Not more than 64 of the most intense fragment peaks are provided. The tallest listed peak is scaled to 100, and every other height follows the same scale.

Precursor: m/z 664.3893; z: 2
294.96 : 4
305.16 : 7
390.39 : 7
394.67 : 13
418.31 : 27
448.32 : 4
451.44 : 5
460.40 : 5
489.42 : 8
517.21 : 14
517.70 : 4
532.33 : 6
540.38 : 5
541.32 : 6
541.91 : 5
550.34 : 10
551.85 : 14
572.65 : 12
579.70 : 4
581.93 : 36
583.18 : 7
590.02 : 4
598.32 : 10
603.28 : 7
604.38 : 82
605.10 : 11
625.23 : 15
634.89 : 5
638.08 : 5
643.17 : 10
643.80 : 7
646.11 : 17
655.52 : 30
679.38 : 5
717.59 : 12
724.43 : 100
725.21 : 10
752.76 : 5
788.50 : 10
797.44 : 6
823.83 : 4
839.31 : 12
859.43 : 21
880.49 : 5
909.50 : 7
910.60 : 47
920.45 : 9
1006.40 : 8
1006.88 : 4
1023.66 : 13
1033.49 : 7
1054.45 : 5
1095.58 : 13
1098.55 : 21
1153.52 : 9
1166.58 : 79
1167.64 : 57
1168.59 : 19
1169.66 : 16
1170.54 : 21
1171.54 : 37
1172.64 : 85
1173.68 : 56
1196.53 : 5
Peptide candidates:
#1 [TMTpro]-LADIAAFFR (99%)
Mods: a TMTpro tag on the N-terminus | Calculated mass: 1326.7621 Da | Error: +1.5 ppm | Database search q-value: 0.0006 | Taxon: Mus musculus | Cleavage: one end was not made by the enzyme | Residues the ladder does not order: none
Annotation: 305.16 y2-17, 390.39 a1, 418.31 b1, 489.42 b2, 540.38 y4, 604.38 b3, 655.52 precursor-18(2+), 717.59 b4, 724.43 y6, 788.50 b5, 839.31 y7, 859.43 b6, 910.60 y8, 1006.40 b7, 1153.52 b8

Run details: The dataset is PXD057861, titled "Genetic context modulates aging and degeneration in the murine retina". Sample: Mus musculus. Digestion protease: trypsin. Fragment spectra were generated by CID and measured on Orbitrap Eclipse. Low-resolution MS/MS; allow 0.5 m/z on fragment masses.